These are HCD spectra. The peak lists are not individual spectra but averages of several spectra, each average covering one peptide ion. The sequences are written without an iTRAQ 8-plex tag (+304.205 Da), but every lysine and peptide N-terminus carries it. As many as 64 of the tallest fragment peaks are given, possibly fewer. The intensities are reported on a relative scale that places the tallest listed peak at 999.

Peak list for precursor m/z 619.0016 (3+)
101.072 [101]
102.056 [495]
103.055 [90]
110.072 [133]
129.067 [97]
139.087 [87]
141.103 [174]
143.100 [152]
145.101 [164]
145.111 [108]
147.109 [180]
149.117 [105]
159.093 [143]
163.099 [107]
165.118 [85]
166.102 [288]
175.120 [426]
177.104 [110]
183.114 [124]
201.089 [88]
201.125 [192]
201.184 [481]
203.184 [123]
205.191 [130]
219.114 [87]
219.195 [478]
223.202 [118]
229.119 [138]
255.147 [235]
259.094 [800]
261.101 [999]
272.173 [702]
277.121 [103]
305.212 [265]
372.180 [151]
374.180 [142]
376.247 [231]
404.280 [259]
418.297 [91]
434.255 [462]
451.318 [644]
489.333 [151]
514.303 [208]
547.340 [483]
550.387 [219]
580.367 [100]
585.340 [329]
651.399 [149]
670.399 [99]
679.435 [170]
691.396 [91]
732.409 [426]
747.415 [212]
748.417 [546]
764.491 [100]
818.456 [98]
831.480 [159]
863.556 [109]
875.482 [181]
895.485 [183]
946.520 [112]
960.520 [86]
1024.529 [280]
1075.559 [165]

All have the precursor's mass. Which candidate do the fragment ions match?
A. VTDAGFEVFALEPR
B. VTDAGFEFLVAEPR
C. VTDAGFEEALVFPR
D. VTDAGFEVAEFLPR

The answer is A. b and y ions matched to peaks: 12 for A, 9 for B, 9 for C and 10 for D.

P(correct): 99%
Marked peaks:
imm. E: 102.056
y1+: 175.120
y2-NH3+: 255.147
y2+: 272.173
tag ion: 305.212
b1+: 404.280
y4+: 514.303
y5+: 585.340
b4+: 691.396
y6+: 732.409
b5+: 748.417
y7+: 831.480
b6+: 895.485
y8+: 960.520
b7+: 1024.529